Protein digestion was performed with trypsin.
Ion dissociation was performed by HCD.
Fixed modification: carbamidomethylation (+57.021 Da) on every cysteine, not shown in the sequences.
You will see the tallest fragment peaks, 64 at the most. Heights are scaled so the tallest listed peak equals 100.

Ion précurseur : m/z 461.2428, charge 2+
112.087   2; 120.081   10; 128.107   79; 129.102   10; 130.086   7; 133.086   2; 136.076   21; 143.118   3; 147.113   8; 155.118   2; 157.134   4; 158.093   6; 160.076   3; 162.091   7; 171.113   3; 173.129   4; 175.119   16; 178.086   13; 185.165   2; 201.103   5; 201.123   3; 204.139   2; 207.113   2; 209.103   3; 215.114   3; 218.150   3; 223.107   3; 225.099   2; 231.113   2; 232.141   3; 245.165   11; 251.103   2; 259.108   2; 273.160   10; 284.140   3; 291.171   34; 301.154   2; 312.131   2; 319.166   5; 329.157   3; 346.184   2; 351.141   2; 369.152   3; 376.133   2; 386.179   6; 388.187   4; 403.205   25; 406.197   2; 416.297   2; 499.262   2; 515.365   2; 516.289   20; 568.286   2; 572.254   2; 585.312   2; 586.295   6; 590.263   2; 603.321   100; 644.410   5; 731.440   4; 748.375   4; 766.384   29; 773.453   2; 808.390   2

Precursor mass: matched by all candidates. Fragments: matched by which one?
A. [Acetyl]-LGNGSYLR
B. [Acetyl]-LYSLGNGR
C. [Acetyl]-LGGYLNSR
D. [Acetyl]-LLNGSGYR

(B)
Matched fragment ions of the b and y series: 2 for A, 9 for B, 2 for C and 2 for D.

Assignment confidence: 0.99
What each peak is: imm. R-NH3 112.087 | a1 128.107 | imm. Y 136.076 | internal LG-CO 143.118 | y1-NH3 158.093 | internal LG 171.113 | internal SL-CO 173.129 | y1 175.119 | internal SL 201.123 | y2-NH3 215.114 | internal YS-CO 223.107 | y2 232.141 | internal YS 251.103 | a2 291.171 | b2-H2O 301.154 | b2 319.166 | y3-NH3 329.157 | y3 346.184 | y4-NH3 386.179 | b3-H2O 388.187 | y4 403.205 | b3 406.197 | y5-NH3 499.262 | y5 516.289 | y6-H2O 585.312 | y6-NH3 586.295 | y6 603.321 | y7-H2O 748.375 | y7 766.384